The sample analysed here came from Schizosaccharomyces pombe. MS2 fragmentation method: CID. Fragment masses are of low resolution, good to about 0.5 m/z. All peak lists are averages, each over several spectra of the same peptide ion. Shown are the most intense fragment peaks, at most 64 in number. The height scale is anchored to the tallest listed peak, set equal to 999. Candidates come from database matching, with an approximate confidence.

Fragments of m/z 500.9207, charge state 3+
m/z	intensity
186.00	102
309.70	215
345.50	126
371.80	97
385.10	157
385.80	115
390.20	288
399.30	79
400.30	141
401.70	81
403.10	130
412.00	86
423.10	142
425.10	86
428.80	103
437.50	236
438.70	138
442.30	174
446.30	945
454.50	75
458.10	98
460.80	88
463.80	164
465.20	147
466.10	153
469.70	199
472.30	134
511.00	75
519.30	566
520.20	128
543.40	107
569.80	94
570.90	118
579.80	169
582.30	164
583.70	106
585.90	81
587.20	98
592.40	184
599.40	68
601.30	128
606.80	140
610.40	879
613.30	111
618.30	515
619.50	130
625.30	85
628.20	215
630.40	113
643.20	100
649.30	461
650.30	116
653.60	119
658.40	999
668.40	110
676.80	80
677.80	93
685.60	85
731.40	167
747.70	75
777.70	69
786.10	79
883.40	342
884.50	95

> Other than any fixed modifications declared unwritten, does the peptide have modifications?
Yes, as follows: carbamidomethylation on C7.

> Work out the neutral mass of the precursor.
1499.740 Da, from (m/z − 1.00728) × 3.

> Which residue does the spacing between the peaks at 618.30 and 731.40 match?
The observed gap, 113.10, agrees with the residue mass of leucine or isoleucine (L/I), 113.08.

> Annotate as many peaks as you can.
186.00 b2
309.70 y5²⁺
385.80 b7²⁺
390.20 y3
442.30 b8²⁺
446.30 y7²⁺
519.30 y4
520.20 y4 M+1
613.30 b11²⁺
618.30 y5
649.30 y11-H2O²⁺
658.40 y11²⁺
731.40 y6
883.40 b8
884.50 b8 M+1

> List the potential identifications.
ANPDLVC(cam)LVENTR [0.99]